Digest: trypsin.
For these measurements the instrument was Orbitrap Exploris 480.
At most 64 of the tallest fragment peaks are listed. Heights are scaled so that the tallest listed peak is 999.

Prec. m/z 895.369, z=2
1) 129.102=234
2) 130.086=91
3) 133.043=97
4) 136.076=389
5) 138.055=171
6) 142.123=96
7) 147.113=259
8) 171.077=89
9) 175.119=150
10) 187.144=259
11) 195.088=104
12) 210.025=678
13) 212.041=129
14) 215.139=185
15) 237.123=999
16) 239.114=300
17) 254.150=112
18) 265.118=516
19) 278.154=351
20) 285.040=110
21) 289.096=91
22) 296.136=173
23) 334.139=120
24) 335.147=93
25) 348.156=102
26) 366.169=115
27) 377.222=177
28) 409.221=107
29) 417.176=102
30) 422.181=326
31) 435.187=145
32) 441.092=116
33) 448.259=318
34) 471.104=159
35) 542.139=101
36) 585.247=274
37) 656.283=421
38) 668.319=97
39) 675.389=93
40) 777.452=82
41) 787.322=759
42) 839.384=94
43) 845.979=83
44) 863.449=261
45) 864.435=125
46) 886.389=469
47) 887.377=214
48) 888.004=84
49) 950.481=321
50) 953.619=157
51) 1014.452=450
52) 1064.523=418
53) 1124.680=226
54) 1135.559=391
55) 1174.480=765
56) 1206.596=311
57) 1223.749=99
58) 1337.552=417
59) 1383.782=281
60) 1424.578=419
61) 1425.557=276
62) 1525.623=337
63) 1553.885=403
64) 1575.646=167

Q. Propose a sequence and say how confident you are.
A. TYTSYC(+57.02)QVMAYSC(+57.02)R
Est. probability: 99%
Other possibilities: none found

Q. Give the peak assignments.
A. 133.043: imm(C(cam)); 136.076: imm(Y); 175.119: y1; 237.123: a2; 265.118: b2; 289.096: C(+57.02)Q internal; 335.147: y2; 348.156: b3-H2O; 366.169: b3; 422.181: y3; 435.187: b4-H2O; 585.247: y4; 656.283: y5; 787.322: y6; 886.389: y7; 1014.452: y8; 1174.480: y9; 1337.552: y10; 1424.578: y11; 1525.623: y12